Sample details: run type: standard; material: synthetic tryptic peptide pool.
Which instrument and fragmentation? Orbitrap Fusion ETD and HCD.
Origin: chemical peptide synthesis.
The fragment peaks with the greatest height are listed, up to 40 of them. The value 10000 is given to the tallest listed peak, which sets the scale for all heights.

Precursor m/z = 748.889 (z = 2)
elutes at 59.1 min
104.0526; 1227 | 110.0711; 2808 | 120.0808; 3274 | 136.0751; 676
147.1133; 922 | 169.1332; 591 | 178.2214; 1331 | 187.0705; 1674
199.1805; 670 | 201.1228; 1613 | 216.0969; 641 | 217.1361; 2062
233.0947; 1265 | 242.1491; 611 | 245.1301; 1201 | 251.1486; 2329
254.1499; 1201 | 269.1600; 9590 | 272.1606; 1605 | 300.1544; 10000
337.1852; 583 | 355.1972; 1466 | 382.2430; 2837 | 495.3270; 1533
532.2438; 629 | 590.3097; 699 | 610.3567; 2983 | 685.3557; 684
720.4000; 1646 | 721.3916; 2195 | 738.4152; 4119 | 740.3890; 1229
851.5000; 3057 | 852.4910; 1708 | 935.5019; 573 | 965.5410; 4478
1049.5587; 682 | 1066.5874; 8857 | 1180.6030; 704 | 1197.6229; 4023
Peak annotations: 269.1600: y2 | 382.2430: y3 | 495.3270: y4 | 610.3567: y5 | 738.4152: y6 | 851.5000: y7 | 965.5410: y8 | 1066.5874: y9 | 1197.6229: y10 | 187.0705: b2 | 300.1544: b3 | 532.2438: b5 | 251.1486: y2-H2O | 720.4000: y6-H2O | 721.3916: y6-NH3 | 1049.5587: y9-NH3 | 1180.6030: y10-NH3 | 590.3097: y10-H2O++ | 272.1606: a3 | 216.0969: internal TN | 217.1361: internal IM-CO | 233.0947: internal MT | 242.1491: internal LQ | 245.1301: internal IM | 104.0526: imm(M) | 110.0711: imm(H) | 852.4910: y7 iso1
Peptide: ADIMTNLQDIIHL
Chance of being right: 99%
Other candidates: n/a
Modifications: none
Monoisotopic mass: 1495.7705 Da
Bonds covered: 10 of 12
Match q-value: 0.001
Neutral mass: 1495.763 Da